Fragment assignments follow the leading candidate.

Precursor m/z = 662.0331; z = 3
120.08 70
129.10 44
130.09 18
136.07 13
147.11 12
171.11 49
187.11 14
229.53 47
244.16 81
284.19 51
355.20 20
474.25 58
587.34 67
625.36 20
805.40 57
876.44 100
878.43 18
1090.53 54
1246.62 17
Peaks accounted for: 147.11 is y1; 244.16 is y2; 187.11 is y3^2; 474.25 is y4; 587.34 is y5; 805.40 is y7; 876.44 is y8; 1090.53 is y10; 1246.62 is y12; 171.11 is b2; 284.19 is b3; 625.36 is b8; 129.10 is y1-H2O; 130.09 is y1-NH3; 355.20 is y3-H2O
ID: VAIVGAGGIGVDVASMLTEPK
Match confidence: 99%
Mods: none
Chemical formula: C87H150N22O28S
Calculated monoisotopic mass: 1983.0711 Da
Precursor error: +3.2 ppm
Intensity explained: 82%
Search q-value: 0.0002
Protein match: 2,4-dienoyl-CoA reductase (VC_1993, Q9KQK5)

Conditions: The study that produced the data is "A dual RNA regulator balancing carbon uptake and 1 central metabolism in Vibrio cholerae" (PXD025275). Sample origin: Vibrio cholerae O1 biovar El Tor str. N16961. Experimental condition: material: cell lysate immunoprecipitate; genotype: wild type with SPA-tagged vcdP over-expression plasmid; treatment: anti-FLAG pull-down; medium: LB; time: mid-log phase. Digest: trypsin. The peptide ions were fragmented by HCD; the mass spectrometer was Q Exactive Plus.